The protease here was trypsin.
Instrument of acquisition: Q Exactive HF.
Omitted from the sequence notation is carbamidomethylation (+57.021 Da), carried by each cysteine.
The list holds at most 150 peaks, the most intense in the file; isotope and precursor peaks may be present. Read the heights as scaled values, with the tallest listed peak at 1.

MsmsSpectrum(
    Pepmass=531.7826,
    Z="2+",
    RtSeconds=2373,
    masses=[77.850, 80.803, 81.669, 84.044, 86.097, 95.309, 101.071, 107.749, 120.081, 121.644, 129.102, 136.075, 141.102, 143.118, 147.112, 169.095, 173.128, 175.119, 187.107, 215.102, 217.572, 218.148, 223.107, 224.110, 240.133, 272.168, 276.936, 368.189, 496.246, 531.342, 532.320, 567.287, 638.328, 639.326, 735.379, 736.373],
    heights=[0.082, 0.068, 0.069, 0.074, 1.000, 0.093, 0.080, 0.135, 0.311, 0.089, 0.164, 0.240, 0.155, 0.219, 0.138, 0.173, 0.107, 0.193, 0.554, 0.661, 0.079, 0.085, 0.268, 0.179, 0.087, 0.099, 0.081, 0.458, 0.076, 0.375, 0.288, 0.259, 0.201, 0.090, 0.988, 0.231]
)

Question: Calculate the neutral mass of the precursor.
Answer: Neutral mass: 1061.551 Da; formula: (m/z − 1.00728) × 2.

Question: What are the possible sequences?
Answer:
* DVLPAAYSAR - firm, 99%

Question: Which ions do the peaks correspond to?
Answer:
L/I immonium: 86.097
Y immonium: 136.075
int. PA-CO: 141.102
int. PA: 169.095
y_1: 175.119
a_2: 187.107
b_2: 215.102
int. PAA: 240.133
y_7^2+: 368.189
y_4: 496.246
y_5: 567.287
y_6: 638.328
y_6 isotope: 639.326
y_7: 735.379

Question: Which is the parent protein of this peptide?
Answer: Peptidase S9 prolyl oligopeptidase catalytic domain-containing protein (ASPBRDRAFT_44153, A0A1L9UI18), residues 67 to 76.

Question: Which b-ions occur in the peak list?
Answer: b2.

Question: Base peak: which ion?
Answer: mz=86.097; ion=L/I immonium; description=the immonium ion of leucine or isoleucine